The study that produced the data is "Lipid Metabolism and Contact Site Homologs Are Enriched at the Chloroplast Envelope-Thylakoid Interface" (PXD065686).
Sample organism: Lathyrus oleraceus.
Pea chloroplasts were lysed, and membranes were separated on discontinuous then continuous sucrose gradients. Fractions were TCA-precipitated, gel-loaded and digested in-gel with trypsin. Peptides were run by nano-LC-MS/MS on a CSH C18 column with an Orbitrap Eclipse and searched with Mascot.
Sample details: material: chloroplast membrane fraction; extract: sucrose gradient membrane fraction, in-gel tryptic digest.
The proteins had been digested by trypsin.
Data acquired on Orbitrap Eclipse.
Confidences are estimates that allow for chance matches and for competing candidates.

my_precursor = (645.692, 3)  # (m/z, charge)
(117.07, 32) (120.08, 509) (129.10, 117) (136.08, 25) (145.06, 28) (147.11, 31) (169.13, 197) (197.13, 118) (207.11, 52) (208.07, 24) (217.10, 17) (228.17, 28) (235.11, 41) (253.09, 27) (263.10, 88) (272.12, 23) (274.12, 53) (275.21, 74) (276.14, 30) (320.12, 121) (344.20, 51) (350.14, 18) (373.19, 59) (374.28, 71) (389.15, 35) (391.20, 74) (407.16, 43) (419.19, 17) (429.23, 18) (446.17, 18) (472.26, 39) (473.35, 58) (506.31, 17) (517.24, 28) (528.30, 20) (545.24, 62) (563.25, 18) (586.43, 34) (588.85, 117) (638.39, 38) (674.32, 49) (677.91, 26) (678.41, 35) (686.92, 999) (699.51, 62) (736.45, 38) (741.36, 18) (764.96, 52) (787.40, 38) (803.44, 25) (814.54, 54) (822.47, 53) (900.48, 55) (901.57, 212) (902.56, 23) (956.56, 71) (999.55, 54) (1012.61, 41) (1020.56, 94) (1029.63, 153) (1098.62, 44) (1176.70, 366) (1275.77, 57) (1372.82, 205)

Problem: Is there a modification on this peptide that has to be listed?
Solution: None to report.

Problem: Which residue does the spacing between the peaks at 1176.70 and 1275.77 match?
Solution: The spacing of 99.07 matches valine (V), whose residue mass is 99.07.

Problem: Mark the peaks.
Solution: 147.11 y1 +K | 275.21 y2 +K | 374.28 y3 +V | 473.35 y4 +V | 586.43 y5 +L | 699.51 y6 +L | 814.54 y7 +D | 901.57 y8 +S | 1029.63 y9 +Q | 1176.70 y10 +F | 588.85 y10^2+ | 1275.77 y11 +V | 638.39 y11^2+ | 1372.82 y12 +P | 686.92 y12^2+ | 736.45 y13^2+ +V | 764.96 y14^2+ +G | 822.47 y15^2+ +D | 145.06 b2 +GS | 407.16 b4 +FD | 563.25 b6 +GV | 129.10 y1-H2O | 1012.61 y9-NH3 | 506.31 y9-H2O^2+ | 677.91 y12-H2O^2+ | 678.41 y12-NH3^2+ | 274.12 b3-H2O | 389.15 b4-H2O | 446.17 b5-H2O | 545.24 b6-H2O | 741.36 b8-H2O | 117.07 a2 | 169.13 internal-VP-CO | 197.13 internal-VP | 207.11 internal-SF-CO | 217.10 internal-SF-H2O | 228.17 internal-VK | 235.11 internal-SF | 263.10 internal-FD | 272.12 internal-DGV | 276.14 internal-FQ | 320.12 internal-FDG | 344.20 internal-PVF | 350.14 internal-SFD | 419.19 internal-FDGV | 429.23 internal-SDLL | 472.26 internal-PVFQ | 674.32 internal-PVFQSD | 120.08 imm(F)

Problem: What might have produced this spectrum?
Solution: {"GSFDGVPVFQSDLLVVKK": 0.99}

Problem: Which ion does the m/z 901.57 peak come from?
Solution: m/z 901.57 corresponds to y8, i.e. the last 8 residues (SDLLVVKK), charge 1+.

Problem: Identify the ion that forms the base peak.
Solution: Assignment for m/z 686.92: y12^2+, i.e. the last 12 residues (PVFQSDLLVVKK), charge 2+.

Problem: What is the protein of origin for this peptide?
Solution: Protein TIC 22, chloroplastic (TIC22, Q9ZST9, Pisum sativum), residues 158 to 175.

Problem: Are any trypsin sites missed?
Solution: 1: after K17.